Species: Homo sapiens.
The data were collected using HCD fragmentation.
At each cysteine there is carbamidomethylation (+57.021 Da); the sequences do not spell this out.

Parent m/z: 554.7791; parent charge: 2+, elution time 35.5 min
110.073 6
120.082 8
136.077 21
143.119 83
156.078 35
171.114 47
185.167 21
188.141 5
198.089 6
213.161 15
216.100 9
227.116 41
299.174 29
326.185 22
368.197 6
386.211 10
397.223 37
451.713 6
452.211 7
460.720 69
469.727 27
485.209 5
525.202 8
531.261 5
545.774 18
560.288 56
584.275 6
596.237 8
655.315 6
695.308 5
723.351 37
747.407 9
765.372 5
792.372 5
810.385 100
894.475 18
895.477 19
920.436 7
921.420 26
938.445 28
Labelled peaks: y(7) at 810.385, a(2) at 143.119, y(8)-H2O 2+ at 460.720, y(5) at 560.288, b(2) at 171.114, y(2) at 227.116, y(6) at 723.351, y(4) at 397.223, y(1) at 156.078, b(3) at 299.174, y(8) at 938.445, y(8) 2+ at 469.727, y(8)-NH3 at 921.420, y(3) at 326.185, immonium Y at 136.077, p-H2O 2+ at 545.774, b(4) at 386.211, internal-QS at 216.100, y(8)-H2O at 920.436, immonium H at 110.073, b(4)-H2O at 368.197, internal-QS-H2O at 198.089, internal-SYYA at 485.209, b(6)-NH3 at 695.308, b(5)-H2O at 531.261, y(7)-H2O at 792.372
Suggested sequence: GLQSYYAVAH
Match confidence: 99%
Other candidates: n/a
Modifications: none
Formula: C51H73N13O15
Explained intensity: 84%
From protein: SWI/SNF-related matrix-associated actin-dependent regulator of chromatin subfamily A member 4 (SMARCA4, P51532)
Position in protein: 727-736
Taxon: Homo sapiens
Residues whose order the peaks leave open: G1-L2